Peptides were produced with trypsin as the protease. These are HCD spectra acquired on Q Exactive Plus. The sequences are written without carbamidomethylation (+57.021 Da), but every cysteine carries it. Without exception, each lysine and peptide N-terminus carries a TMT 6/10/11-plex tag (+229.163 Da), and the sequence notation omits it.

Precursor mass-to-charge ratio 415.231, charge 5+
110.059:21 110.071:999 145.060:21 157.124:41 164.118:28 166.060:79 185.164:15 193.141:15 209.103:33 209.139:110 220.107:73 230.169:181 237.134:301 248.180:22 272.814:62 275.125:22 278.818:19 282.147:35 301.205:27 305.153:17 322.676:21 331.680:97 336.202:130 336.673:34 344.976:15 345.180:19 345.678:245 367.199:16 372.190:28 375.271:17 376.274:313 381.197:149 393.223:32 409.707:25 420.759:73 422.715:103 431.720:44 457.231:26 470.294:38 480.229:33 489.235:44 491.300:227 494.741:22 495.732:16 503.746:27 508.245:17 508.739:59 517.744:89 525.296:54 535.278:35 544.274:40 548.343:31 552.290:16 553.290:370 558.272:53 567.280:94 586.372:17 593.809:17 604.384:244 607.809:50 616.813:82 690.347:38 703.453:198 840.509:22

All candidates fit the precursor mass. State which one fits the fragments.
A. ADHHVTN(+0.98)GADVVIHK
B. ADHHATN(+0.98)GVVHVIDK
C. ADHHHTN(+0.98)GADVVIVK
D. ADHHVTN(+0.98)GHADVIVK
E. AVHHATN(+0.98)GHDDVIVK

B fits best.

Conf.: 99%
What each peak is: y1 +K 376.274, y2 +D 491.300, y3 +I 604.384, y4 +V 703.453, y5 +H 840.509, y5²⁺ 420.759, y6²⁺ +V 470.294, y8²⁺ +GV 548.343, b1 +A 301.205, b3 +DH 553.290, b4 +H 690.347, b4²⁺ 345.678, b5²⁺ +A 381.197, b6²⁺ +T 431.720, b7²⁺ +N(+0.98) 489.235, b8²⁺ +G 517.744, b9²⁺ +V 567.280, b10²⁺ +V 616.813, b11³⁺ +H 457.231, y3-H2O 586.372, b3-H2O 535.278, b4-H2O²⁺ 336.673, b5-H2O²⁺ 372.190, b6-H2O²⁺ 422.715, b7-H2O²⁺ 480.229, b8-H2O²⁺ 508.739, b9-H2O²⁺ 558.272, b10-H2O²⁺ 607.809, a3 525.296, internal-HA 209.103, internal-VH-CO 209.139, internal-VH 237.134, internal-HH 275.125, internal-VVH 336.202, internal-GVVH 393.223, H immonium 110.071, whole tag 230.169